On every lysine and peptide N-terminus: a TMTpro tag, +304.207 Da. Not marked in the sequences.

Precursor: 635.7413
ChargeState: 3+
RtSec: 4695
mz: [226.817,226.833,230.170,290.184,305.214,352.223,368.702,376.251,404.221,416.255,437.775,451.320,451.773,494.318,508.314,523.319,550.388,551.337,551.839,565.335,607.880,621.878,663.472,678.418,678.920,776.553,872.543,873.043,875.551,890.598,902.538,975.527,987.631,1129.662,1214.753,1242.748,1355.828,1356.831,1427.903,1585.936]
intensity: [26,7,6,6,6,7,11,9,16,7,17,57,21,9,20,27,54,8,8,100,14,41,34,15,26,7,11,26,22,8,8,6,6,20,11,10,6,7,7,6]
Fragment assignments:
m/z 451.320: y(1)+
m/z 550.388: y(2)+
m/z 663.472: y(3)+
m/z 776.553: y(4)+
m/z 890.598: y(5)+
m/z 352.223: b(3)++
m/z 416.255: b(4)++
m/z 902.538: b(5)+
m/z 451.773: b(5)++
m/z 508.314: b(6)++
m/z 1129.662: b(7)+
m/z 565.335: b(7)++
m/z 1242.748: b(8)+
m/z 621.878: b(8)++
m/z 1355.828: b(9)+
m/z 678.418: b(9)++
m/z 1214.753: a(8)+
m/z 305.214: intact tag
m/z 1356.831: b(9)+ M+1
Likeliest peptide: RIEQAINILVK 0.99
Modified residues: only the fixed ones | Molecular formula: C74[13C]14H155N19[15N]4O22 | Calculated monoisotopic mass: 1904.2068 Da | Matched intensity: 61% | Measured neutral mass: 1904.202 Da | Stretches of unproven order: R1-E3

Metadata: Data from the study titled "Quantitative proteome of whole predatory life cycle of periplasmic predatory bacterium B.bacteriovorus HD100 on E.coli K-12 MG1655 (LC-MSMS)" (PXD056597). Species of origin: Bdellovibrio bacteriovorus HD100. Recorded for this sample: strain: HD100 and K-12 MG1655; material: cell pellet; genotype: wild type; medium: Ca/HEPES buffer. Enzyme: trypsin. Data were collected on Orbitrap Fusion Lumos.